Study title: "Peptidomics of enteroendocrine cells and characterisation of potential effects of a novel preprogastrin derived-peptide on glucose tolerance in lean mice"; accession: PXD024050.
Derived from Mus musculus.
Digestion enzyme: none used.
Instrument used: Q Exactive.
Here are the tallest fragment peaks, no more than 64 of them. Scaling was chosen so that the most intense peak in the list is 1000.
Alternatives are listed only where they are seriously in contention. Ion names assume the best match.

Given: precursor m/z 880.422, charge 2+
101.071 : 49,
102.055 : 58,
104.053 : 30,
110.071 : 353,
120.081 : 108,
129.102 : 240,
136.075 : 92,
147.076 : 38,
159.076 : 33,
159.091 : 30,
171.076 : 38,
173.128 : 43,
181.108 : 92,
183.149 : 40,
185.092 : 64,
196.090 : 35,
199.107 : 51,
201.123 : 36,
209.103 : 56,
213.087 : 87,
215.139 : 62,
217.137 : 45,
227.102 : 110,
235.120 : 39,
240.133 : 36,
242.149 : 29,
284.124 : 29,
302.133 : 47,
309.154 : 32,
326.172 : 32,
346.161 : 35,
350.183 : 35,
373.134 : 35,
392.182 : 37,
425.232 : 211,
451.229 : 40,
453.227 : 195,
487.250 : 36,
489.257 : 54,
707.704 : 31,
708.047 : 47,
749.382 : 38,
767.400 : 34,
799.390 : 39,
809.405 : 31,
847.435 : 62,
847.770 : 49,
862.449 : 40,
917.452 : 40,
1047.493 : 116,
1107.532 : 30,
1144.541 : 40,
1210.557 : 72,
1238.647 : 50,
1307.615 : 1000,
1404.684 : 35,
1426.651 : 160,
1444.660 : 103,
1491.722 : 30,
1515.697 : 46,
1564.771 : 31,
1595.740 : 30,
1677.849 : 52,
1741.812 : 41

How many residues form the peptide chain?
The peptide is 15 residues long.

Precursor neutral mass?
Evaluating 2 × (m/z − 1.00728) gives 1758.829 Da.

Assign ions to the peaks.
m/z 1047.493: y9+
m/z 1210.557: y10+
m/z 1307.615: y11+
m/z 1444.660: y12+
m/z 1515.697: y13+
m/z 453.227: b4+
m/z 1404.684: b12+
m/z 1491.722: b13+
m/z 1426.651: y12-H2O+
m/z 217.137: a2+
m/z 425.232: a4+
m/z 181.108: internal AH-CO
m/z 209.103: internal AH
m/z 235.120: internal HP
m/z 104.053: imm M
m/z 110.071: imm H
m/z 120.081: imm F
m/z 136.075: imm Y

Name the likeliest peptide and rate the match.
{"MLAHPYGFTRVMSSY": "high"}

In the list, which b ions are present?
b4, b12 and b13.

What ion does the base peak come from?
m/z 1307.615 is due to y11+, that is, the last 11 residues (PYGFTRVMSSY), charge 1+.